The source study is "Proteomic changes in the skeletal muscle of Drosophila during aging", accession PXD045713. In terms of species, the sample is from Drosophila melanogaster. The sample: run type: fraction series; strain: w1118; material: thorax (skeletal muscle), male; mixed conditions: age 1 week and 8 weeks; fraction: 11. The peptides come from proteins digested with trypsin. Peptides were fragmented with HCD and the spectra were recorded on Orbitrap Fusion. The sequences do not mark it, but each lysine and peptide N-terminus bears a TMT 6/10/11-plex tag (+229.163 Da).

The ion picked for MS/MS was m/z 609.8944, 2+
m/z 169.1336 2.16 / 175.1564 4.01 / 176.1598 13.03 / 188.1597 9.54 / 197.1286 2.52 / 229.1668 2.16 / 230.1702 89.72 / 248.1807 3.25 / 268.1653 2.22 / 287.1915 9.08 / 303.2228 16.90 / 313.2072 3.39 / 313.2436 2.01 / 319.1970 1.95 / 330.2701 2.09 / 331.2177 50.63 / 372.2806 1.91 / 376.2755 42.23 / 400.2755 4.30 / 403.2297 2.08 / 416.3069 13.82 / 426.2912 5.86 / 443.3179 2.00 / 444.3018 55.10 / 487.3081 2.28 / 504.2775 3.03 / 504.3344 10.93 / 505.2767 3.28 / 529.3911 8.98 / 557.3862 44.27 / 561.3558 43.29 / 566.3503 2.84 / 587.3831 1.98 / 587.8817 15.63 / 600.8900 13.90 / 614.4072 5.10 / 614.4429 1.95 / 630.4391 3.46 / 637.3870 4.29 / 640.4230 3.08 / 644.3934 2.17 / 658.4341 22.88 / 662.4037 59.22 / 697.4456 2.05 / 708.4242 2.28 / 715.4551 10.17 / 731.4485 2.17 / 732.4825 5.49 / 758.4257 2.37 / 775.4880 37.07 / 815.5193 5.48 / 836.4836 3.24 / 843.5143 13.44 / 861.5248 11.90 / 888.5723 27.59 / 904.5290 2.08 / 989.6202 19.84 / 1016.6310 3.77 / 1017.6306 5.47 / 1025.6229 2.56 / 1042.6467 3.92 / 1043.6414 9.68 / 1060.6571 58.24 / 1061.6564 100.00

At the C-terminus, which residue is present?
Lysine (K)

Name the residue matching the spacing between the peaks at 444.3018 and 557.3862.
Gap: 113.0844 | Match: leucine or isoleucine (L/I) | Residue mass: 113.0841

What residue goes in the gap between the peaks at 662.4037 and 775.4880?
Between the peaks lies a gap of 113.0843, matching leucine or isoleucine (L/I), for which the residue mass is 113.0841.

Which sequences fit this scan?
#1 TLLTGQK (very strong, 99%)

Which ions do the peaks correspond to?
230.1702: intact tag
303.2228: a1
331.2177: b1
376.2755: y1
416.3069: a2
426.2912: b2-H2O
444.3018: b2
487.3081: y2-NH3
504.3344: y2
529.3911: a3
557.3862: b3
561.3558: y3
600.8900: p-H2O++
630.4391: a4
640.4230: b4-H2O
644.3934: y4-H2O
658.4341: b4
662.4037: y4
697.4456: b5-H2O
715.4551: b5
775.4880: y5
815.5193: a6
843.5143: b6
888.5723: y6

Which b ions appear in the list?
b1, b2, b3, b4, b5 and b6.